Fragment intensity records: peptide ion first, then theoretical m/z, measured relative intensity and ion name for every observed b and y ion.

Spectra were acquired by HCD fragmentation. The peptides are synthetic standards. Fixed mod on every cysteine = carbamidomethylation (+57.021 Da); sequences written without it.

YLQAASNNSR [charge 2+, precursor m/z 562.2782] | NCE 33
m/z: 175.119 relInt: 8.00 label: y1; m/z: 262.151 relInt: 5.00 label: y2;
m/z: 277.155 relInt: 25.00 label: b2; m/z: 289.138 relInt: 3.00 label: y5++;
m/z: 376.194 relInt: 7.00 label: y3; m/z: 405.213 relInt: 18.99 label: b3;
m/z: 424.204 relInt: 8.00 label: y8++; m/z: 476.250 relInt: 6.00 label: b4;
m/z: 490.237 relInt: 13.00 label: y4; m/z: 547.287 relInt: 3.00 label: b5;
m/z: 577.269 relInt: 46.00 label: y5; m/z: 648.306 relInt: 58.01 label: y6;
m/z: 719.343 relInt: 100.00 label: y7; m/z: 748.362 relInt: 3.00 label: b7;
m/z: 847.402 relInt: 99.02 label: y8; m/z: 960.486 relInt: 6.00 label: y9

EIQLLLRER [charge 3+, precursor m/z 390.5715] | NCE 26
m/z: 175.119 relInt: 6.00 label: y1; m/z: 230.635 relInt: 3.00 label: y3++;
m/z: 287.177 relInt: 14.00 label: y4++; m/z: 343.719 relInt: 38.99 label: y5++;
m/z: 400.261 relInt: 73.00 label: y6++; m/z: 464.290 relInt: 100.00 label: y7++;
m/z: 520.832 relInt: 4.00 label: y8++

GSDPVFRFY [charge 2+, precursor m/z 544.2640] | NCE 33
m/z: 145.061 relInt: 6.00 label: b2; m/z: 182.081 relInt: 6.00 label: y1;
m/z: 260.088 relInt: 4.00 label: b3; m/z: 329.150 relInt: 4.00 label: y2;
m/z: 357.140 relInt: 3.00 label: b4; m/z: 366.197 relInt: 1.00 label: y5++;
m/z: 414.724 relInt: 66.99 label: y6++; m/z: 456.209 relInt: 2.00 label: b5;
m/z: 472.237 relInt: 2.00 label: y7++; m/z: 485.251 relInt: 15.00 label: y3;
m/z: 632.319 relInt: 87.01 label: y4; m/z: 731.388 relInt: 50.00 label: y5;
m/z: 759.378 relInt: 4.00 label: b7; m/z: 828.440 relInt: 100.00 label: y6;
m/z: 906.447 relInt: 2.00 label: b8; m/z: 943.467 relInt: 7.00 label: y7

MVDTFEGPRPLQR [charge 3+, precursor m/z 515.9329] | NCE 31
m/z: 175.119 relInt: 5.00 label: y1; m/z: 231.116 relInt: 7.00 label: b2;
m/z: 346.143 relInt: 3.00 label: b3; m/z: 412.248 relInt: 11.00 label: y7++;
m/z: 476.770 relInt: 2.00 label: y8++; m/z: 513.314 relInt: 2.00 label: y4;
m/z: 550.304 relInt: 5.00 label: y9++; m/z: 600.828 relInt: 29.00 label: y10++;
m/z: 658.341 relInt: 100.00 label: y11++; m/z: 707.875 relInt: 34.01 label: y12++

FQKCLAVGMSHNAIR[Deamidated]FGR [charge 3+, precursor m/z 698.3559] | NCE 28
m/z: 276.134 relInt: 50.98 label: b2; m/z: 379.209 relInt: 7.00 label: y3;
m/z: 486.262 relInt: 14.00 label: y8++; m/z: 529.778 relInt: 6.00 label: y9++;
m/z: 536.294 relInt: 13.00 label: y4; m/z: 564.260 relInt: 9.00 label: b4;
m/z: 623.809 relInt: 26.00 label: y11++; m/z: 673.343 relInt: 17.00 label: y12++;
m/z: 677.344 relInt: 6.00 label: b5; m/z: 687.326 relInt: 26.00 label: b12++;
m/z: 708.862 relInt: 28.00 label: y13++; m/z: 720.415 relInt: 12.00 label: y6;
m/z: 765.404 relInt: 22.00 label: y14++; m/z: 779.387 relInt: 4.00 label: b14++;
m/z: 834.458 relInt: 21.00 label: y7; m/z: 845.419 relInt: 79.00 label: y15++;
m/z: 847.449 relInt: 7.00 label: b7; m/z: 904.471 relInt: 4.00 label: b8;
m/z: 909.467 relInt: 100.00 label: y16++; m/z: 1058.549 relInt: 5.00 label: y9;
m/z: 1246.611 relInt: 14.00 label: y11

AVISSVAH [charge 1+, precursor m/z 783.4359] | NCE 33
m/z: 156.077 relInt: 77.98 label: y1; m/z: 171.113 relInt: 18.99 label: b2;
m/z: 227.114 relInt: 100.00 label: y2; m/z: 284.197 relInt: 30.00 label: b3;
m/z: 326.182 relInt: 23.00 label: y3; m/z: 371.229 relInt: 13.00 label: b4;
m/z: 413.214 relInt: 17.00 label: y4; m/z: 458.261 relInt: 17.00 label: b5;
m/z: 500.246 relInt: 29.00 label: y5; m/z: 613.330 relInt: 11.00 label: y6;
m/z: 628.366 relInt: 10.00 label: b7

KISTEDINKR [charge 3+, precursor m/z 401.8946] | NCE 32
m/z: 175.119 relInt: 39.99 label: y1; m/z: 209.132 relInt: 6.00 label: y3++;
m/z: 242.186 relInt: 6.00 label: b2; m/z: 265.674 relInt: 22.00 label: y4++;
m/z: 303.214 relInt: 26.00 label: y2; m/z: 323.188 relInt: 13.00 label: y5++;
m/z: 329.218 relInt: 3.00 label: b3; m/z: 387.709 relInt: 12.00 label: y6++;
m/z: 417.257 relInt: 100.00 label: y3; m/z: 430.266 relInt: 5.00 label: b4;
m/z: 438.233 relInt: 34.01 label: y7++; m/z: 481.749 relInt: 66.99 label: y8++;
m/z: 530.341 relInt: 48.00 label: y4; m/z: 538.291 relInt: 16.00 label: y9++;
m/z: 559.309 relInt: 5.00 label: b5; m/z: 645.368 relInt: 66.02 label: y5;
m/z: 674.336 relInt: 23.00 label: b6; m/z: 774.410 relInt: 54.98 label: y6;
m/z: 875.458 relInt: 24.00 label: y7; m/z: 962.490 relInt: 30.00 label: y8

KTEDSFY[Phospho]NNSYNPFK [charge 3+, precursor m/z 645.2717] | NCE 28
m/z: 147.113 relInt: 25.00 label: y1; m/z: 230.150 relInt: 3.00 label: b2;
m/z: 294.181 relInt: 15.00 label: y2; m/z: 359.193 relInt: 7.00 label: b3;
m/z: 391.234 relInt: 100.00 label: y3; m/z: 474.219 relInt: 16.00 label: b4;
m/z: 476.178 relInt: 9.00 label: b7++; m/z: 505.277 relInt: 37.99 label: y4;
m/z: 533.200 relInt: 3.00 label: b8++; m/z: 561.251 relInt: 25.00 label: b5;
m/z: 590.221 relInt: 12.00 label: b9++; m/z: 633.737 relInt: 15.00 label: b10++;
m/z: 668.340 relInt: 68.99 label: y5; m/z: 708.320 relInt: 96.00 label: b6;
m/z: 755.372 relInt: 66.99 label: y6; m/z: 869.415 relInt: 27.00 label: y7;
m/z: 951.350 relInt: 36.01 label: b7; m/z: 983.458 relInt: 18.99 label: y8;
m/z: 1065.392 relInt: 21.00 label: b8; m/z: 1179.435 relInt: 7.00 label: b9;
m/z: 1226.488 relInt: 3.00 label: y9

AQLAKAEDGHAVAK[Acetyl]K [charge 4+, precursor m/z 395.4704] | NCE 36
m/z: 147.113 relInt: 52.00 label: y1; m/z: 200.103 relInt: 60.01 label: b2;
m/z: 244.166 relInt: 2.00 label: y4++; m/z: 313.187 relInt: 9.00 label: b3;
m/z: 317.218 relInt: 89.99 label: y2; m/z: 341.174 relInt: 15.00 label: b10+++;
m/z: 348.214 relInt: 30.00 label: y6++; m/z: 376.724 relInt: 28.00 label: y7++;
m/z: 388.255 relInt: 97.02 label: y3; m/z: 399.219 relInt: 7.00 label: y11+++;
m/z: 422.898 relInt: 5.00 label: y12+++; m/z: 434.238 relInt: 27.00 label: y8++;
m/z: 487.324 relInt: 75.00 label: y4; m/z: 498.759 relInt: 13.00 label: y9++;
m/z: 534.278 relInt: 72.02 label: y10++; m/z: 558.361 relInt: 100.00 label: y5;
m/z: 598.325 relInt: 10.00 label: y11++; m/z: 633.844 relInt: 7.00 label: y12++;
m/z: 695.420 relInt: 11.00 label: y6; m/z: 867.468 relInt: 23.00 label: y8;
m/z: 996.511 relInt: 9.00 label: y9; m/z: 1067.548 relInt: 17.00 label: y10

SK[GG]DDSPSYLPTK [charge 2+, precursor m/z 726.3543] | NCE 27
m/z: 147.113 relInt: 7.00 label: y1; m/z: 248.160 relInt: 6.00 label: y2;
m/z: 330.177 relInt: 22.00 label: b2; m/z: 345.213 relInt: 100.00 label: y3;
m/z: 445.204 relInt: 13.00 label: b3; m/z: 458.297 relInt: 23.00 label: y4;
m/z: 560.231 relInt: 10.00 label: b4; m/z: 621.361 relInt: 5.00 label: y5;
m/z: 647.263 relInt: 14.00 label: b5; m/z: 682.838 relInt: 9.00 label: y11++;
m/z: 708.393 relInt: 4.00 label: y6; m/z: 744.316 relInt: 2.00 label: b6;
m/z: 805.445 relInt: 38.99 label: y7; m/z: 831.348 relInt: 2.00 label: b7;
m/z: 892.477 relInt: 24.00 label: y8; m/z: 994.411 relInt: 11.00 label: b8;
m/z: 1007.504 relInt: 25.00 label: y9; m/z: 1107.495 relInt: 42.99 label: b9;
m/z: 1122.531 relInt: 87.99 label: y10; m/z: 1305.596 relInt: 2.00 label: b11

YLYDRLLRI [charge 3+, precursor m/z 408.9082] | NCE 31
m/z: 277.155 relInt: 2.00 label: b2; m/z: 288.203 relInt: 2.00 label: y2;
m/z: 335.740 relInt: 10.00 label: y5++; m/z: 393.253 relInt: 4.00 label: y6++;
m/z: 401.287 relInt: 3.00 label: y3; m/z: 474.785 relInt: 100.00 label: y7++;
m/z: 514.371 relInt: 3.00 label: y4; m/z: 531.327 relInt: 37.99 label: y8++

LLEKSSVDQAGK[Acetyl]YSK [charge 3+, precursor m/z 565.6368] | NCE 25
m/z: 147.113 relInt: 5.00 label: y1; m/z: 227.175 relInt: 34.01 label: b2;
m/z: 234.145 relInt: 6.00 label: y2; m/z: 312.671 relInt: 7.00 label: y5++;
m/z: 348.190 relInt: 6.00 label: y6++; m/z: 356.218 relInt: 6.00 label: b3;
m/z: 397.208 relInt: 11.00 label: y3; m/z: 412.219 relInt: 6.00 label: y7++;
m/z: 436.740 relInt: 11.00 label: b8++; m/z: 469.733 relInt: 6.00 label: y8++;
m/z: 500.769 relInt: 33.01 label: b9++; m/z: 536.288 relInt: 10.00 label: b10++;
m/z: 567.314 relInt: 5.00 label: y4; m/z: 624.335 relInt: 81.01 label: y5;
m/z: 658.377 relInt: 4.00 label: b6; m/z: 670.346 relInt: 7.00 label: y12++;
m/z: 695.372 relInt: 64.01 label: y6; m/z: 734.868 relInt: 100.00 label: y13++;
m/z: 757.445 relInt: 12.00 label: b7; m/z: 791.410 relInt: 36.01 label: y14++;
m/z: 823.431 relInt: 13.00 label: y7; m/z: 872.472 relInt: 25.00 label: b8;
m/z: 938.458 relInt: 11.00 label: y8; m/z: 1000.531 relInt: 6.00 label: b9;
m/z: 1071.568 relInt: 2.00 label: b10; m/z: 1211.590 relInt: 4.00 label: y11